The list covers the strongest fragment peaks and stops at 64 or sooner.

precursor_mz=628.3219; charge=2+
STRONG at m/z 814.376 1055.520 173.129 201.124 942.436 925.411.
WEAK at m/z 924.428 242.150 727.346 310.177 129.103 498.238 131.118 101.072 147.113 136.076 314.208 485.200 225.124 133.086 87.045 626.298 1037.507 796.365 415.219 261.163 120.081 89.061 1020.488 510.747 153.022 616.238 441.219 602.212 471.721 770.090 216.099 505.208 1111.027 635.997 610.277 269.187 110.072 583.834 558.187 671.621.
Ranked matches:
* TVIQSTQGMYK [0.99]
PTMs: none | Error: +1.1 ppm | Intensity explained: 92% | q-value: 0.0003 | Source protein: Glucose 1,6-bisphosphate synthase (PGM2L1, Q6PCE3)
Identified fragments: 101.072: immonium Q, 129.103: y1-H2O, 136.076: immonium Y, 147.113: y1, 173.129: a2, 201.124: b2, 216.099: int QS, 242.150: int IQ, 310.177: y2, 314.208: b3, 441.219: y3, 471.721: y8++, 498.238: y4, 626.298: y5, 727.346: y6, 796.365: y7-H2O, 814.376: y7, 924.428: y8-H2O, 925.411: y8-NH3, 942.436: y8, 1037.507: y9-H2O, 1055.520: y9

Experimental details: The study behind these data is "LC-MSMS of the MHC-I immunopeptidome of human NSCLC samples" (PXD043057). The sample material stems from Homo sapiens. Sample details: material: lung tumor tissue; clinical group: non-small cell lung carcinoma; extract: MHC class I immunoprecipitation (W6/32), eluted peptides. Was there a digestion step? No, the peptides were measured without protease treatment. Acquired on orbitrap.